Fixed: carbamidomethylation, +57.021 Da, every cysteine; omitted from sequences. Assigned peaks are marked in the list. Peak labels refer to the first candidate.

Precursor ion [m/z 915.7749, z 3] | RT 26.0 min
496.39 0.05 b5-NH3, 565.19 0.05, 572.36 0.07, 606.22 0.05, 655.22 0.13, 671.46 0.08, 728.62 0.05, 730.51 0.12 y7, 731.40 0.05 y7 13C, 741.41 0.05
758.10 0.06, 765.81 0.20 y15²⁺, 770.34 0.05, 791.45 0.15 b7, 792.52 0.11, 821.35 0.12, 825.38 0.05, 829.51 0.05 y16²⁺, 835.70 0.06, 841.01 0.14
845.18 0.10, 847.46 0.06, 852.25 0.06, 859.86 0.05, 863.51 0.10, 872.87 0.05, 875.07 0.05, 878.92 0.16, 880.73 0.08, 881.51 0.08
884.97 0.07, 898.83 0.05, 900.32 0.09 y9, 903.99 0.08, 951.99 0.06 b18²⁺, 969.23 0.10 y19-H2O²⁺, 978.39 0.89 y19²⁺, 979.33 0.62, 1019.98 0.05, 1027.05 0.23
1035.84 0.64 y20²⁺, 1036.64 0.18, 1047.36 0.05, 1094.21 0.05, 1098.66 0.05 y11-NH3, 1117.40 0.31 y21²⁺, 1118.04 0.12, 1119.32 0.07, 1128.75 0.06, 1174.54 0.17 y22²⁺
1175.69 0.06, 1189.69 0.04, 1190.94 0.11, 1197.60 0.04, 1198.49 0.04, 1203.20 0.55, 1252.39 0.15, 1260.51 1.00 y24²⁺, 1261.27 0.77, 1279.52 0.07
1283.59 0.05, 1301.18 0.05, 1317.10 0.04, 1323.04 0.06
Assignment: ILDGNYDPEAQGNDKNTGIGINNANK
Conf.: confident
Error: +1.0 ppm | Share of listed intensity explained: 42% | Cleavages seen: 10 of 25 | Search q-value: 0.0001 | Measured neutral mass: 2744.303 Da

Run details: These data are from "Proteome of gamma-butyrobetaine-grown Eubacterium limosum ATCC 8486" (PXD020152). Sample organism: Eubacterium limosum. Sample conditions: strain: ATCC 8486; genome: CP019962.1; material: cells; treatment: gamma-butyrobetaine as growth substrate; dose: 50 mM; medium: defined anaerobic low salt medium. The peptides result from digestion with trypsin. Run on Orbitrap Fusion. The fragment scans are low resolution (about ±0.5 m/z).